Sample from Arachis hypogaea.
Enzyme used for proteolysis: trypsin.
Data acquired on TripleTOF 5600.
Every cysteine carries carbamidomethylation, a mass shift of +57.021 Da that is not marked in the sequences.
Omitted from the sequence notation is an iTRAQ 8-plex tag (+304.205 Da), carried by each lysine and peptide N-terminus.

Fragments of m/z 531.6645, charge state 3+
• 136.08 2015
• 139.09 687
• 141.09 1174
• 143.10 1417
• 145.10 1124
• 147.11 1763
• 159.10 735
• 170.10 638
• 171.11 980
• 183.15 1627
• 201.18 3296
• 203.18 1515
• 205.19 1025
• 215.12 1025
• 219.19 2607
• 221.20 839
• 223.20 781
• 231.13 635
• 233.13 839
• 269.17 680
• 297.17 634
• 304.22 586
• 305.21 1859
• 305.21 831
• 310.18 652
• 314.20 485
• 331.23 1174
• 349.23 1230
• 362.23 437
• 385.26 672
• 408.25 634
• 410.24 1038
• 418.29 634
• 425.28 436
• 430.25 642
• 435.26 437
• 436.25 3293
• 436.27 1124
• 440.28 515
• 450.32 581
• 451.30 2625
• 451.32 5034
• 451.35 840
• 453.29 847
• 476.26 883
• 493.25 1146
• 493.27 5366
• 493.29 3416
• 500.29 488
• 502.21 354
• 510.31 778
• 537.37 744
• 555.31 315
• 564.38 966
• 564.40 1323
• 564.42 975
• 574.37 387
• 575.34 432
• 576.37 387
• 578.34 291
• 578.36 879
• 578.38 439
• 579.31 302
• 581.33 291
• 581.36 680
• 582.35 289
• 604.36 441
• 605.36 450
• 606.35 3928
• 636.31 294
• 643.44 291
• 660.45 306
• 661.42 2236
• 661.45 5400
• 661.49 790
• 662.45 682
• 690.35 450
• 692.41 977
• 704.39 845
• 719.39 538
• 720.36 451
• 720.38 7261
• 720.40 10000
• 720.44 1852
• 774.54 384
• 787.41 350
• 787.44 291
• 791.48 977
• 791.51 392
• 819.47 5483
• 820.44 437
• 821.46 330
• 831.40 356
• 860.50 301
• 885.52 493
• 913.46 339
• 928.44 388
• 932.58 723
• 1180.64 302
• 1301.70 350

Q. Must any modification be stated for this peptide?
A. No.

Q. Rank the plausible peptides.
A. MGINVIPLK 99%

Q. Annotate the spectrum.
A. {"whole tag": 305.21, "y(3)++": 331.23, "a(1)+": 408.25, "b(1)+": 436.25, "y(1)+": 451.32, "b(2)+": 493.27, "y(2)+": 564.40, "a(3)+": 578.36, "b(3)+": 606.35, "y(3)-H2O+": 643.44, "y(3)+": 661.45, "y(3)+ iso1": 662.45, "a(4)+": 692.41, "b(4)+": 720.40, "y(4)+": 774.54, "a(5)+": 791.48, "b(5)+": 819.47, "b(6)+": 932.58}